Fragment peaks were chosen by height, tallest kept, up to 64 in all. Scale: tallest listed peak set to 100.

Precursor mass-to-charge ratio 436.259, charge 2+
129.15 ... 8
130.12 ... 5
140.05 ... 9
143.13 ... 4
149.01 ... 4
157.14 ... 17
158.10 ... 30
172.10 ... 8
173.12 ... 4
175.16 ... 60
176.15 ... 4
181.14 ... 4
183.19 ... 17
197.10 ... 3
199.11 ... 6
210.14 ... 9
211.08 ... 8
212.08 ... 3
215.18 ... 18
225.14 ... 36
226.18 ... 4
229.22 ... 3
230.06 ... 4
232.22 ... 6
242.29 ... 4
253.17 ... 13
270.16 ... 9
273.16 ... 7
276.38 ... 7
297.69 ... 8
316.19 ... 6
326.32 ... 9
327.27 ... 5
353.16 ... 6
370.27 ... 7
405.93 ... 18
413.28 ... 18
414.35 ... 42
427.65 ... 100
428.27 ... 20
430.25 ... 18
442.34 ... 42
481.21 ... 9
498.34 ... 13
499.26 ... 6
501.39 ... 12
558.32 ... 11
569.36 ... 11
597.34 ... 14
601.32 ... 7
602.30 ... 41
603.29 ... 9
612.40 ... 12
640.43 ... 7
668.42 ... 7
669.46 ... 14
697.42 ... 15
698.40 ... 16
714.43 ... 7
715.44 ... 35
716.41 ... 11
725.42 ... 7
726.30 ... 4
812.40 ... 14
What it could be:
1) RLTAPTGR (99%)
Modified residues: none | Calculated monoisotopic mass: 870.5035 Da | Share of listed intensity explained: 59% | Bond coverage: 6 of 7 | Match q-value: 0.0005 | Residues whose order the peaks leave open: P5-T6
Interpreted peaks:
y_1 175.16
y_2 232.22
y_4 430.25
y_5 501.39
y_6 602.30
y_7 715.44
b_2 270.16
b_4 442.34
b_6 640.43
b_7 697.42
y_1-H2O 157.14
y_1-NH3 158.10
y_2-NH3 215.18
y_3-NH3 316.19
y_4-NH3 413.28
y_7-NH3 698.40
b_2-NH3 253.17
b_3-H2O 353.16
a_1 129.15
a_6 612.40
a_7 669.46
parent-H2O²⁺ 427.65
y_6 iso1 603.29
y_7 iso1 716.41

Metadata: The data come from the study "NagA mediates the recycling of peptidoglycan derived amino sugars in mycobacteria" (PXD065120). The material is from Mycolicibacterium smegmatis. Conditions of this sample: material: whole cells; medium: Middlebrook 7H9; time: mid-exponential phase (OD600 0.8); genotype: wild type. The proteins underwent trypsin digestion. Acquisition instrument: Orbitrap Fusion. The fragment scans are low resolution (about ±0.5 m/z).